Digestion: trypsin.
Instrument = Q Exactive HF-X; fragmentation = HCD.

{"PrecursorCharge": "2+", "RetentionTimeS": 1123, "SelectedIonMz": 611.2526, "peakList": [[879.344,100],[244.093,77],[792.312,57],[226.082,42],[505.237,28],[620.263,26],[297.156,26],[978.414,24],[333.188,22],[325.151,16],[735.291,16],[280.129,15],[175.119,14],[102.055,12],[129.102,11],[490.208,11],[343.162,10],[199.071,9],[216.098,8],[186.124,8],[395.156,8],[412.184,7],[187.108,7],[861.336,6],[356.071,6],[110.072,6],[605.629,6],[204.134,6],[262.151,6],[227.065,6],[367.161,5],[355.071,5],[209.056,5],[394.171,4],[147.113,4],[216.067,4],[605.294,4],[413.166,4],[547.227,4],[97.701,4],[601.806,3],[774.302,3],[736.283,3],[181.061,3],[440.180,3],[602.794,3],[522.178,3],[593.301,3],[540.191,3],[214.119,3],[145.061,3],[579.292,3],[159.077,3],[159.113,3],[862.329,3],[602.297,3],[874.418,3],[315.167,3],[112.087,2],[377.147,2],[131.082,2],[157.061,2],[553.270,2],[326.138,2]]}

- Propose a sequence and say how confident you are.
  QDTEGADGGESR
Assignment confidence: 99%

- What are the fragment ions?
  102.055 Imm-E
112.087 Imm-R-NH3
175.119 y1
216.098 a2
226.082 b2-H2O
227.065 b2-NH3
244.093 b2
262.151 y2
505.237 y5
547.227 y11++
620.263 y6
978.414 y10